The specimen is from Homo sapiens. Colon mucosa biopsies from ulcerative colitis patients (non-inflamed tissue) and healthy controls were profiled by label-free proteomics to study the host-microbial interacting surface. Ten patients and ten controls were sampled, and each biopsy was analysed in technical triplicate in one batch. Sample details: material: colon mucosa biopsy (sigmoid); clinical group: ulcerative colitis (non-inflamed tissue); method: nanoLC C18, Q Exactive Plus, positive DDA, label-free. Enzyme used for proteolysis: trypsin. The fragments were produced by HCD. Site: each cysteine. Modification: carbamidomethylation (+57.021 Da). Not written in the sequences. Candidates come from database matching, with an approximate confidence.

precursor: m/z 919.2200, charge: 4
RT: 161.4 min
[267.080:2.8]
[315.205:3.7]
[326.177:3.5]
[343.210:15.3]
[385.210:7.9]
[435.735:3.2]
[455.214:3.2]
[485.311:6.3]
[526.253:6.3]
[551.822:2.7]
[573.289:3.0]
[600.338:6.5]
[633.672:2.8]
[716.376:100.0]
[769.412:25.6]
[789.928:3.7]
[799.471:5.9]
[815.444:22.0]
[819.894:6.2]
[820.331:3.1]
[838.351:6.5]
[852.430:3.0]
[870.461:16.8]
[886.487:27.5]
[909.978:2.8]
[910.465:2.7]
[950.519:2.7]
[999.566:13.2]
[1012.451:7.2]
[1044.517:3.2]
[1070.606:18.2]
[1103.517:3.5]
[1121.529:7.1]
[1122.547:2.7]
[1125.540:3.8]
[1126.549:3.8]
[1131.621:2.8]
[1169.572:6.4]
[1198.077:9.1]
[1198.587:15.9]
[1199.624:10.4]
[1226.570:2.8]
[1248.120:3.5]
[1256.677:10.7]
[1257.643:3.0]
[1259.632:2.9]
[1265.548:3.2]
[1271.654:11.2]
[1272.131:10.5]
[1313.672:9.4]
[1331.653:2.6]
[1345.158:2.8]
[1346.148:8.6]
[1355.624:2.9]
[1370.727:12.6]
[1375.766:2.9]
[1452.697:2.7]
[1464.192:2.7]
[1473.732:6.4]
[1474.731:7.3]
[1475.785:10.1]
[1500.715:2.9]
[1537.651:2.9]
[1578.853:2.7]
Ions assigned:
343.210	y(3)
716.376	y(6)
815.444	y(7)
886.487	y(8)
999.566	y(9)
1070.606	y(10)
1199.624	y(11)
1256.677	y(12)
1313.672	y(13)
1370.727	y(14)
1122.547	y(21)^2
326.177	y(3)-NH3
385.210	int(EALA)
Interpretation: [Acetyl]-PVVFTHLLTADHGPPRLSYCGGGEALAVPFEPAR - 90%
Modified residues: acetylation on the N-terminus
Molecular formula: C167H253N45O47S
Explained intensity: 48%
Bonds covered: 11 of 33
Neutral mass: 3672.851 Da
Order not shown by the fragments: P1-G13, P14-C20, P29-E31, P32-R34